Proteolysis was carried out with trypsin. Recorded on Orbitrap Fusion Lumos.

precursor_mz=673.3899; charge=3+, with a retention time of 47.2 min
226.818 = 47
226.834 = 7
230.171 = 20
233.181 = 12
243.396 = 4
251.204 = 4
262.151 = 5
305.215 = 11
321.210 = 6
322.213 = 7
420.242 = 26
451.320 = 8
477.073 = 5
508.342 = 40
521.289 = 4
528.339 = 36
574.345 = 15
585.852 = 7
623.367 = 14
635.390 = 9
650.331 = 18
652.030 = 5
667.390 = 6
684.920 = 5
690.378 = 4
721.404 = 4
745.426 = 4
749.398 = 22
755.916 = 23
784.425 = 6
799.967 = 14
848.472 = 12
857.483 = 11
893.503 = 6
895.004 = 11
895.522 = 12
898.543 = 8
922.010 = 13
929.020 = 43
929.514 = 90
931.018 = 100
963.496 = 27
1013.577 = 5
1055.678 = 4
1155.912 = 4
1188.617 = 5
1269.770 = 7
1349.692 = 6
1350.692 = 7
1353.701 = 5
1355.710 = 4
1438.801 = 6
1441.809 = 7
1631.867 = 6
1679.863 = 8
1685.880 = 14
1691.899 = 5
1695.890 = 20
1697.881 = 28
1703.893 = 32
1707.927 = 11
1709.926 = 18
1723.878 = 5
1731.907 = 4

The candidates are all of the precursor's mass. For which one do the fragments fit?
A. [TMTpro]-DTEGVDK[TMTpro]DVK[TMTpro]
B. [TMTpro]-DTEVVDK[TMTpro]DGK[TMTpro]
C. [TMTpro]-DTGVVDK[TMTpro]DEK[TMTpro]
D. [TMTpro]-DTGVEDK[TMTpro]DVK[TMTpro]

Pick B, [TMTpro]-DTEVVDK[TMTpro]DGK[TMTpro].

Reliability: very high, 99%
Ion assignments:
m/z 305.22: whole tag
m/z 420.24: b1
m/z 451.32: y1
m/z 508.34: y2
m/z 521.29: b2
m/z 528.34: y4^2+
m/z 585.85: y5^2+
m/z 623.37: y3
m/z 635.39: y6^2+
m/z 650.33: b3
m/z 667.39: p-18^3+
m/z 684.92: y7^2+
m/z 721.40: a4
m/z 749.40: b4
m/z 755.92: b8^2+
m/z 784.43: b9^2+
m/z 799.97: y9^2+
m/z 848.47: b5
m/z 963.50: b6
m/z 1055.68: y4
m/z 1269.77: y6